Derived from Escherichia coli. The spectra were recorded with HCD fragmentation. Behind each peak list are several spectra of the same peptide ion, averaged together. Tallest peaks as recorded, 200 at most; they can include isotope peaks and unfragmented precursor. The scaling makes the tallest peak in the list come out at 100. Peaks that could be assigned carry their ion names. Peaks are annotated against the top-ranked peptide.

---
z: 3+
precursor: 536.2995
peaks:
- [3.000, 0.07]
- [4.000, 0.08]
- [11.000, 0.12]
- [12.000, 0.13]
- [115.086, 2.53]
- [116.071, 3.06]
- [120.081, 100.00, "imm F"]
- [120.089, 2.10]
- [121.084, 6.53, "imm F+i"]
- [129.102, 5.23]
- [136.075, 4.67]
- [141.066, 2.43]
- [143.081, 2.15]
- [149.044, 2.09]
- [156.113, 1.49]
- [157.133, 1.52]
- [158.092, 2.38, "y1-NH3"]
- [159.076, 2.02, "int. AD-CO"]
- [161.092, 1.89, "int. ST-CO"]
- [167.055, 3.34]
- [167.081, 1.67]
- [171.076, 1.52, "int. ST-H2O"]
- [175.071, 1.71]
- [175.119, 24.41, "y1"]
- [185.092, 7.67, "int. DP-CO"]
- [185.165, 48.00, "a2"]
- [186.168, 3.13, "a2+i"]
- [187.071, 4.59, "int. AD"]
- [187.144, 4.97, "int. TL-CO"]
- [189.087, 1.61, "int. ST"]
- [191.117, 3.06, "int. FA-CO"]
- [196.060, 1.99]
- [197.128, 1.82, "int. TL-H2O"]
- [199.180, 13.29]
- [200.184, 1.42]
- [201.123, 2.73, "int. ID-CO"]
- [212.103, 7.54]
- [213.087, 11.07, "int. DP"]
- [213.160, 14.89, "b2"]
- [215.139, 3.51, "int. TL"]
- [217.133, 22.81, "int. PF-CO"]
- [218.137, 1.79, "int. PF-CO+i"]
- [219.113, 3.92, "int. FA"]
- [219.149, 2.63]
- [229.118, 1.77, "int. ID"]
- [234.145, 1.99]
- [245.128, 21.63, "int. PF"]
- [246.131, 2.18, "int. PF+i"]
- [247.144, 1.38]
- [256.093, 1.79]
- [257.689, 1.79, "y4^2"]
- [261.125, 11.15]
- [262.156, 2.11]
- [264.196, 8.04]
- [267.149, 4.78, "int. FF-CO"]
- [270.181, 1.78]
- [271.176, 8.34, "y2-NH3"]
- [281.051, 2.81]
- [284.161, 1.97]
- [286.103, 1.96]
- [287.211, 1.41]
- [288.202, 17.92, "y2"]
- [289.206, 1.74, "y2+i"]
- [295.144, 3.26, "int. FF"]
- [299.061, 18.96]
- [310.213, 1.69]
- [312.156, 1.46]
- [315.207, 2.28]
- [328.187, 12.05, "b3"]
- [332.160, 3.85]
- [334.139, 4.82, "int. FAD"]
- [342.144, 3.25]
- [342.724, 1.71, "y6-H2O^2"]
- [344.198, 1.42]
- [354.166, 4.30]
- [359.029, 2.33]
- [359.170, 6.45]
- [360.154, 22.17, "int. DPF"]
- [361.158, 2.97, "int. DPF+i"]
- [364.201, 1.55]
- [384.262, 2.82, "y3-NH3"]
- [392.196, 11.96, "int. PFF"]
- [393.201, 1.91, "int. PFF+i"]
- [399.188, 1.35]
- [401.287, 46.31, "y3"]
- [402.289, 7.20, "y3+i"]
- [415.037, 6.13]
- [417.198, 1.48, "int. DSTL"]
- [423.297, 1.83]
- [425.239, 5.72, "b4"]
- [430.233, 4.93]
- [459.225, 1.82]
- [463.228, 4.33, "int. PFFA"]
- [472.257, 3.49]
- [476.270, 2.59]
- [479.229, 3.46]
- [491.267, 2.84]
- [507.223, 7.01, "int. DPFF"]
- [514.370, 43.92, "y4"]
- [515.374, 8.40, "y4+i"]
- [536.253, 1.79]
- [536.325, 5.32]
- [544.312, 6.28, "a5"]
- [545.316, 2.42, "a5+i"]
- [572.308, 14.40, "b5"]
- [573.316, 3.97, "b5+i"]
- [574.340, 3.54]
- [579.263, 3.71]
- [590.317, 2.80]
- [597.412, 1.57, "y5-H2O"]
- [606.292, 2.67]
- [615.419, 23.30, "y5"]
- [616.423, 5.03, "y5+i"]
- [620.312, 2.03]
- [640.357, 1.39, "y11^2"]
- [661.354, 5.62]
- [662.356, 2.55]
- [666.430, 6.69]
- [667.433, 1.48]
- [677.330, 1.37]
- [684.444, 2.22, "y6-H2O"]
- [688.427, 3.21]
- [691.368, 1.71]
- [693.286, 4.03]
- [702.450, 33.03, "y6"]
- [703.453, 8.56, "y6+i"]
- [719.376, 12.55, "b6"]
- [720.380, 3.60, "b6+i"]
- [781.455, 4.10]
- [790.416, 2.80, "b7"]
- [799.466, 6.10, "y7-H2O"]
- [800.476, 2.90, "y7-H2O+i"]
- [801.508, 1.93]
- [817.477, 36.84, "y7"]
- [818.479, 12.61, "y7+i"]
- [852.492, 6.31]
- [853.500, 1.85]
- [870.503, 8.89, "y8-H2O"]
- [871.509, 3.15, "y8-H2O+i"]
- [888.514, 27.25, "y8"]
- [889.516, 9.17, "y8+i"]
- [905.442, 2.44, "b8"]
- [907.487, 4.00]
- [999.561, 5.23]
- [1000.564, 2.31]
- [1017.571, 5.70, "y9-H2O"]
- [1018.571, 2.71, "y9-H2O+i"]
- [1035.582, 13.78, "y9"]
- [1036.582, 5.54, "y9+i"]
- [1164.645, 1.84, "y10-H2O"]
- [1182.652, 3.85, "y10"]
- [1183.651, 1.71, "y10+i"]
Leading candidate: VIDPFFADSTLIIR
Probability: 99%
PTMs: none
Molecular formula: C76H119N17O21
Calculated mass: 1605.8766 Da
Share of listed intensity explained: 76%
Protein match: Glutamine synthetase (glnA, P0A9C5)
Residues: 76-89